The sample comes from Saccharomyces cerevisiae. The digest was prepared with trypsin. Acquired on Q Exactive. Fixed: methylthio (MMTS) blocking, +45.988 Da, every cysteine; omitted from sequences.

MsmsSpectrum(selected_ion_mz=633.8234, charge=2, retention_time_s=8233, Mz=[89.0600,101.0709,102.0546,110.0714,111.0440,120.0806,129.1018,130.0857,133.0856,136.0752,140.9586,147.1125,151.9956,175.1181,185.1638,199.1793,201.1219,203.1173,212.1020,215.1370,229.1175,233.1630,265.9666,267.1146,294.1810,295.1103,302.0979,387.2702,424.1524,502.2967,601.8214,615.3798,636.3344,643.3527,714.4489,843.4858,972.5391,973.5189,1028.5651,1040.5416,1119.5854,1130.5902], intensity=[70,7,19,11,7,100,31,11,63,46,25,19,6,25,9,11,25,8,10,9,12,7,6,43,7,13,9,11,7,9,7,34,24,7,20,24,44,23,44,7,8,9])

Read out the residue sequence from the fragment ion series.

Precursor: m/z 633.8234; charge: 2+; neutral mass: 1265.632 Da.

The y ions, taken from the C-terminus, build up from water plus a proton (19.018):
y1 175.1181: +156.1003 = R
y3 387.2702: +212.1521 = possibly L/I + V
y4 502.2967: +115.0265 = D
y5 615.3798: +113.0831 = L/I
y6 714.4489: +99.0691 = V
y7 843.4858: +129.0369 = E
y8 972.5391: +129.0533 = E
From: last y ion; to: whole peptide (MH+); difference: 294.10 = possibly F + M(+15.99), or M + Y

b series, read from the N-terminus, starting from a proton (1.007):
b2 295.1103: +294.1030 = possibly F + M(+15.99), or M + Y
b3 424.1524: +129.0421 = E

The steps fix (294.1030 Da)EEVLD(212.1521 Da)R, where a mass stands for residues that they leave open. L = Leu or Ile.

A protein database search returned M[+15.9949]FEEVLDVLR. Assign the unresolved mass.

Gap 294.1030 -> M[+15.9949]F (294.104)
Gap 212.1521 -> VL (212.152)
Total: 1265.633 Da calculated, 1265.632 Da from the precursor.

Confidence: 0.99
Interpreted peaks: 175.1181 y1, 387.2702 y3, 502.2967 y4, 615.3798 y5, 714.4489 y6, 843.4858 y7, 972.5391 y8, 295.1103 b2, 424.1524 b3, 267.1146 a2, 601.8214 precursor-CH4SO^2, 102.0546 immonium E, 120.0806 immonium F